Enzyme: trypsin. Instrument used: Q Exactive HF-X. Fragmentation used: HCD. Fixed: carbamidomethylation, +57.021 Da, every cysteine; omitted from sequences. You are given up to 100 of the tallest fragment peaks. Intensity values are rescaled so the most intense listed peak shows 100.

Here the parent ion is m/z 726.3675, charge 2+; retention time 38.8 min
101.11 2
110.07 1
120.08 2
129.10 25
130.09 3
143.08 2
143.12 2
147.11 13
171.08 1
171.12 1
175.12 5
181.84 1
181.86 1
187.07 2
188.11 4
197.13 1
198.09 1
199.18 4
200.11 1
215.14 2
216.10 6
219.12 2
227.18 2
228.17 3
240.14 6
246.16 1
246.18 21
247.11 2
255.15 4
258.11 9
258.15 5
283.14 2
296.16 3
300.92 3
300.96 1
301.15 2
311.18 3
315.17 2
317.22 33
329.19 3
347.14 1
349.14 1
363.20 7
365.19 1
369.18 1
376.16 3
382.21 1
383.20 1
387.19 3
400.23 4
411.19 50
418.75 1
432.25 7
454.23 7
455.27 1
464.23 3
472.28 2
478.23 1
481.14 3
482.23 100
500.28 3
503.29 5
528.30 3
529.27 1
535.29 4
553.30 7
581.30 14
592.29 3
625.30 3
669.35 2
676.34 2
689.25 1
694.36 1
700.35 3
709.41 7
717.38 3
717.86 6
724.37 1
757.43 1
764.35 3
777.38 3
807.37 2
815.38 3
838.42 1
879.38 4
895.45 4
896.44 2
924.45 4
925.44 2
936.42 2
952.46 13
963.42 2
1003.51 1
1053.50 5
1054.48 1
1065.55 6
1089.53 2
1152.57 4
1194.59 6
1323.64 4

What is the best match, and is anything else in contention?
1. KEELGGNVFDSTR [almost certain]

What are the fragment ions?
- a1+, 101.11
- imm. F, 120.08
- y1+, 175.12
- b2-H2O+, 240.14
- b2+, 258.15
- y3+, 363.20
- b3-H2O+, 369.18
- b3+, 387.19
- a4+, 472.28
- y4+, 478.23
- b4+, 500.28
- y5+, 625.30
- parent-NH3++, 717.86
- y6+, 724.37
- y7+, 838.42
- y9+, 952.46
- y10+, 1065.55
- b10+, 1089.53
- y11+, 1194.59
- y12+, 1323.64
Further peaks fit a co-eluting peptide: NTLVDGHGNFGSVDGDGAAAM[+15.9949]R/3 at m/z 726.34, with b2+ 216.10, b3+ 329.19, y4+ 464.23, y6+ 592.29, y8+ 764.35, y9+ 879.38